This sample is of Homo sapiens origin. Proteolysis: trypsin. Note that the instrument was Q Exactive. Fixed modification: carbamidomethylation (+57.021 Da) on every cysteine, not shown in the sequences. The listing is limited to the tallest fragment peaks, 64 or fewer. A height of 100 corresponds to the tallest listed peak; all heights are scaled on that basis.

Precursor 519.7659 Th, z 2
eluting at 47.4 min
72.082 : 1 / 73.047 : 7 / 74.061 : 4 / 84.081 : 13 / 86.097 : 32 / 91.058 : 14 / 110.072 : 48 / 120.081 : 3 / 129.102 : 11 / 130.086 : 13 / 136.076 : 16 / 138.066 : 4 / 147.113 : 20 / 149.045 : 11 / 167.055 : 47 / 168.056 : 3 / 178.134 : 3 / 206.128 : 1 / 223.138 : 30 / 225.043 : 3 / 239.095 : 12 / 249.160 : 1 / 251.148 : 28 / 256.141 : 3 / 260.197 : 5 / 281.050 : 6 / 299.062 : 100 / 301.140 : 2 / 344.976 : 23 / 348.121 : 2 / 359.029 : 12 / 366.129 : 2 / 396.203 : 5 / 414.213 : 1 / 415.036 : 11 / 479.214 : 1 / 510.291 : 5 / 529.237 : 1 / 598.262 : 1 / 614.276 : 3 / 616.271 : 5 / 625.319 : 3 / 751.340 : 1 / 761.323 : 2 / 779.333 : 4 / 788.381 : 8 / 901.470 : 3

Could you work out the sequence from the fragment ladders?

Neutral precursor mass: 1037.517 Da, from m/z 519.7659 at charge 2+.

We read the y series from the C-terminus, starting from water plus a proton (19.018):
y1 147.113: +128.095 = K
y2 260.197: +113.084 = L/I
y4 510.291: +250.094 = tentatively S + Y, order unknown
y5 625.319: +115.028 = D
y6 788.381: +163.062 = Y
y7 901.470: +113.089 = L/I
Subtract the last y ion from the whole peptide (MH+): 137.05 = H

With a proton (1.007) as the starting point, the b ladder from the N-terminus reads:
b2 251.148: +250.141 = tentatively H + L/I, order unknown
b3 414.213: +163.065 = Y
b4 529.237: +115.024 = D
b5 616.271: +87.034 = S
b6 779.333: +163.062 = Y
Delta mass, final b ion to full peptide (MH+ minus water): 241.18 = tentatively K + L/I, order unknown

The matched sequence, HLYDSYIK, has a theoretical mass of 1037.518 Da. The steps do not tell L from I, so the letters chosen there are not shown by the ladders.

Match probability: 99%
Assignments:
84.081,immonium K-NH3
86.097,immonium L/I
110.072,immonium H
129.102,y1-H2O
130.086,y1-NH3
136.076,immonium Y
147.113,y1
251.148,b2
260.197,y2
348.121,internal YDS-H2O
366.129,internal YDS
396.203,b3-H2O
414.213,b3
479.214,internal LYDS
510.291,y4
529.237,b4
598.262,b5-H2O
616.271,b5
625.319,y5
751.340,a6
761.323,b6-H2O
779.333,b6
788.381,y6
901.470,y7